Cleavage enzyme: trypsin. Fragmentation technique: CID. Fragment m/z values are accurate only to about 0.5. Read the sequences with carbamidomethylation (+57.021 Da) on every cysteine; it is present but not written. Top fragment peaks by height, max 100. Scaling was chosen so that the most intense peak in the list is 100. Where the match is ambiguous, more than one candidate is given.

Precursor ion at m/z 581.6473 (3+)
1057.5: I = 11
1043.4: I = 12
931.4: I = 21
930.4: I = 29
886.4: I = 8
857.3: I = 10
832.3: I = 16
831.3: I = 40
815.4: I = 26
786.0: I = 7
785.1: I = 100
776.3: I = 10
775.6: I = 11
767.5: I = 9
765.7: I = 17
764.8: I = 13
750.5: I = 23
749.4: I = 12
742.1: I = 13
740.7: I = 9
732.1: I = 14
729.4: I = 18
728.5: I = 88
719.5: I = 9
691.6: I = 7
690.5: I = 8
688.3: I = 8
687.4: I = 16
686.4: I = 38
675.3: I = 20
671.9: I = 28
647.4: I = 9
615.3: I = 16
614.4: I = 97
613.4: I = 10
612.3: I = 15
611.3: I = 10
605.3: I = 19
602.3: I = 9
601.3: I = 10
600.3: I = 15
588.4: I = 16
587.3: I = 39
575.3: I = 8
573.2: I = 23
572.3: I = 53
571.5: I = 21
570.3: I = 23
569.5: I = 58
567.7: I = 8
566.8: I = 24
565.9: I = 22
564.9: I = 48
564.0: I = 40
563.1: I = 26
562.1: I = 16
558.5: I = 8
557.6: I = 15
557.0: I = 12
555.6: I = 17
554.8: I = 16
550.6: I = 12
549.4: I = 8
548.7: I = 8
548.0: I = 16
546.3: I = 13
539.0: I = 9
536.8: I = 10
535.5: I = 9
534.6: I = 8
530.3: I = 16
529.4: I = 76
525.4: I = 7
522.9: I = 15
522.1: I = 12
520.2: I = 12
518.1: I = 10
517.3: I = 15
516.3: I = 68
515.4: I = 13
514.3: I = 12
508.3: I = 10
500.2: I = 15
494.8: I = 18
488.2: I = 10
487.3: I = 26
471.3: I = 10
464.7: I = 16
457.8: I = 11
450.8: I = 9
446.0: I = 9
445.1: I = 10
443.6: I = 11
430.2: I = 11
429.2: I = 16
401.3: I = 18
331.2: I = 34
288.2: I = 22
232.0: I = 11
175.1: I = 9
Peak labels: 175.1 y1, 288.2 y2, 401.3 y3, 516.3 y4, 587.3 y5, 686.4 y6, 815.4 y7, 886.4 y8, 508.3 y9^2, 564.9 y10^2, 857.3 b7, 429.2 b7^2, 464.7 b8^2, 1057.5 b9, 529.4 b9^2, 614.4 b11^2, 671.9 b12^2, 785.1 b14^2, 728.5 b13^2 or b6, 517.3 y4 isotope, 588.4 y5 isotope, 687.4 y6 isotope
Candidate: TRDELIEAEVADLLR (0.99)
Mods: none | Theoretical neutral mass: 1741.9210 Da | Bonds covered: 10 of 14 | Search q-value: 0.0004 | Measured neutral mass: 1741.920 Da | Order not fixed by the main ion series: T1-L5